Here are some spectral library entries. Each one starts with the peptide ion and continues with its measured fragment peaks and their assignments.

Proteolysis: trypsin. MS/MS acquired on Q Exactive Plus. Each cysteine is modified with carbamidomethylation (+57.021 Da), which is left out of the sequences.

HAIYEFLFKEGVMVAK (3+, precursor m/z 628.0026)
> 130.064: 9
> 130.086: 45 y1-NH3
> 130.105: 11
> 133.085: 14
> 136.076: 18 imm(Y)
> 143.117: 14
> 147.112: 100 y1
> 155.081: 13
> 159.090: 9
> 173.128: 35
> 181.108: 41 a2
> 183.149: 9
> 187.070: 9 int EG
> 199.180: 16
> 200.139: 16 y2-H2O
> 201.123: 17 y2-NH3
> 203.118: 10
> 209.103: 94 b2
> 218.149: 62 y2
> 227.176: 11
> 231.114: 9 int VM
> 232.914: 12
> 251.122: 10
> 260.196: 10
> 276.171: 16 int FK
> 286.140: 11 int EGV
> 304.175: 31 b3-H2O
> 317.219: 12 y3
> 322.186: 34 b3
> 337.149: 12
> 376.149: 10
> 382.149: 15
> 416.166: 9
> 433.171: 10
> 485.249: 13 b4
> 504.779: 16 y9^2
> 604.347: 33 y6
> 614.290: 54 b5
> 634.855: 30 y11^2
> 641.354: 14
> 651.349: 10
> 692.337: 10
> 698.867: 17
> 699.374: 37 y12^2
> 707.372: 14
> 708.372: 29
> 733.387: 68 y7
> 745.401: 16
> 755.920: 18
> 761.360: 74 b6
> 805.926: 13
> 822.401: 11
> 837.950: 51
> 841.459: 12
> 846.453: 10 a7
> 861.483: 43 y8
> 862.473: 14
> 872.961: 28 y15^2
> 874.446: 54 b7
> 876.438: 11
> 1008.554: 39 y9
> 1021.518: 53 b8
> 1022.492: 32
> 1086.549: 12
Match confidence: confident

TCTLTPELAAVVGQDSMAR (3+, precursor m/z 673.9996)
> 143.118: 2 int AV-CO
> 159.092: 3
> 171.113: 2 int AV
> 171.149: 5 int VV-CO
> 175.119: 8 y1
> 185.164: 2
> 199.107: 1 int TP
> 199.143: 1 int VV
> 199.180: 4
> 201.123: 1
> 215.139: 1 int TL
> 217.082: 2
> 227.102: 6 int PE
> 246.155: 2 y2
> 262.085: 9 b2
> 272.124: 2
> 340.186: 6 int PEL
> 342.201: 3
> 344.143: 1
> 354.161: 1 y6^2
> 363.133: 4 b3
> 402.183: 5
> 411.223: 4 int PELA
> 429.235: 1
> 432.201: 2 y8^2
> 458.205: 2 b4-H2O
> 458.725: 29
> 464.228: 19 y4
> 476.216: 4 b4
> 479.241: 1
> 482.260: 7 int PELAA
> 485.238: 4
> 494.243: 39
> 512.270: 1
> 520.755: 2
> 529.762: 9
> 541.245: 4
> 559.252: 10 b5-H2O
> 577.264: 11 b5
> 579.252: 12 y5
> 581.328: 5 int PELAAV
> 583.312: 2
> 707.311: 15 y6
> 747.311: 5 y7-NH3
> 764.334: 100 y7
> 785.347: 4 b7-H2O
> 803.359: 27 b7
> 819.439: 8
> 845.399: 1 y8-H2O
> 846.377: 4 y8-NH3
> 863.402: 67 y8
> 888.469: 2
> 898.439: 4 b8-H2O
> 916.446: 9 b8
> 962.468: 17 y9
> 969.467: 3 b9-H2O
> 987.480: 6 b9
> 1019.519: 5
> 1033.512: 12 y10
> 1040.507: 7 b10-H2O
> 1058.514: 12 b10
> 1104.536: 7 y11
> 1120.536: 2
> 1217.636: 1 y12
Match confidence: confident